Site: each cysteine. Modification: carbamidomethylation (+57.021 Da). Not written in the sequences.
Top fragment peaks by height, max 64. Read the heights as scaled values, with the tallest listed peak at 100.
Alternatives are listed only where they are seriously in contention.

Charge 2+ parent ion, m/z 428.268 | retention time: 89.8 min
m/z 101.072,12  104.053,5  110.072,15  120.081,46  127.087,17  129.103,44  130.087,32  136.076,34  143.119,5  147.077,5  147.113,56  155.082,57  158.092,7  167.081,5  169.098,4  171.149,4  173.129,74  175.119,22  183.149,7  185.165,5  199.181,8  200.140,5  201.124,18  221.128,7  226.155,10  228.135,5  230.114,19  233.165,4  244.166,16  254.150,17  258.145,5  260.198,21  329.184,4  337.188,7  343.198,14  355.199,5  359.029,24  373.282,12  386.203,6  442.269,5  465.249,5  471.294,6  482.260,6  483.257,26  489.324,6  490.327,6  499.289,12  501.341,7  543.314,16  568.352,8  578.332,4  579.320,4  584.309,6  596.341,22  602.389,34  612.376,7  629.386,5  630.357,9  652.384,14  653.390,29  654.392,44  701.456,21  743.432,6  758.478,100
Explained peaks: 101.07 imm Q | 127.09 a2 | 129.10 y1-H2O | 130.09 y1-NH3 | 147.11 y1 | 155.08 b2 | 173.13 internal-VT-CO | 201.12 internal-VT | 226.16 a3 | 230.11 internal-TQ | 254.15 b3 | 258.15 internal-GVT | 260.20 y2 | 329.18 internal-VTQ | 337.19 b4-H2O | 343.20 internal-TQL | 355.20 b4 | 373.28 y3 | 386.20 internal-GVTQ | 442.27 internal-VTQL | 465.25 b5-H2O | 483.26 b5 | 501.34 y4 | 578.33 b6-H2O | 579.32 b6-NH3 | 596.34 b6 | 602.39 y5 | 701.46 y6 | 758.48 y7
Assignment: PGVTQLLK
Confidence: firm
PTMs: none
Chemical formula: C39H70N10O11
Theoretical neutral mass: 854.5226 Da
Bond coverage: 7 of 7
Protein match: eIF-2-alpha kinase GCN2 (EIF2AK4, A0A8V0ZWC7)
Measured neutral mass: 854.521 Da
Residues whose order the peaks leave open: none

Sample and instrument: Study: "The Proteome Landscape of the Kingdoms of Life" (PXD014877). Sample conditions: organism: Gallus gallus; fraction: high-pH fraction 7. Protease used: trypsin. The instrument in this experiment was Q Exactive; ions were fragmented by HCD.